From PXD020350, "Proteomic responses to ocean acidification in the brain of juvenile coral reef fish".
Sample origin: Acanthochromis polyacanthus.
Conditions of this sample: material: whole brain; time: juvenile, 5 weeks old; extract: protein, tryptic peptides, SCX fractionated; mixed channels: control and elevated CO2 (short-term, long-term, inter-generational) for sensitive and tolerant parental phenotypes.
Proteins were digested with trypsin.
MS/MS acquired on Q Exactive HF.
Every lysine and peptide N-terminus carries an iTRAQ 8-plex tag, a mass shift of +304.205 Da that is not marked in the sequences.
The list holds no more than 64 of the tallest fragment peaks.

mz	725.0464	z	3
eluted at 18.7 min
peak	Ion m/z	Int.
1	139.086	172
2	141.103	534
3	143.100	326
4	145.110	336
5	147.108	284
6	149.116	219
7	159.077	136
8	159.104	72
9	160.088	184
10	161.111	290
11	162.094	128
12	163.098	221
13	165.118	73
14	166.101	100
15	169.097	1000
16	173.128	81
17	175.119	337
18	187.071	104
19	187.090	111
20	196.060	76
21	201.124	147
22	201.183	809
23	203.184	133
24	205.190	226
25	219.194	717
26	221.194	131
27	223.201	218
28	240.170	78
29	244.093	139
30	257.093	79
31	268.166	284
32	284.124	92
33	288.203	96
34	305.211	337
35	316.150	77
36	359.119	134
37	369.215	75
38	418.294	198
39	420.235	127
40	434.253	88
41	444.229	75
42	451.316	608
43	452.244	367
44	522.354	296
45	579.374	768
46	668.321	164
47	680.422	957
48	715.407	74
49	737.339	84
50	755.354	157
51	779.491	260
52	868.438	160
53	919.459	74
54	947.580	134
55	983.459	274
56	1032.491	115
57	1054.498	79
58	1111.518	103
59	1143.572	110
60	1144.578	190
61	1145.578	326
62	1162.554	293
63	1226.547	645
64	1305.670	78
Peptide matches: {"M[Oxidation]SESLDAGDPAVTGAK": "99%"}
PTMs: oxidation on M1 | Formula: C77[13C]14H153N23[15N]2O33S | Calculated monoisotopic mass: 2172.1194 Da | Matched intensity: 43% | Bond coverage: 13 of 15 | Protein: Ras-related protein Rab-3 (RAB3A, A0A3Q1GV47) | Protein positions: 186-201 | Measured neutral mass: 2172.117 Da | Residues the ladder does not order: S2-E3, P10-A11
Fragment assignments:
451.32 y1
522.35 y2
579.37 y3
680.42 y4
779.49 y5
947.58 y7
452.24 b1
668.32 b3
755.35 b4
868.44 b5
983.46 b6
1054.50 b7
1111.52 b8
1226.55 b9
737.34 b4-H2O
919.46 b6-CH4SO
1162.55 b9-CH4SO
244.09 int. DAG
268.17 int. PAV
284.12 int. DPA
316.15 int. SLD
359.12 int. DAGD
369.22 int. PAVT
305.21 intact tag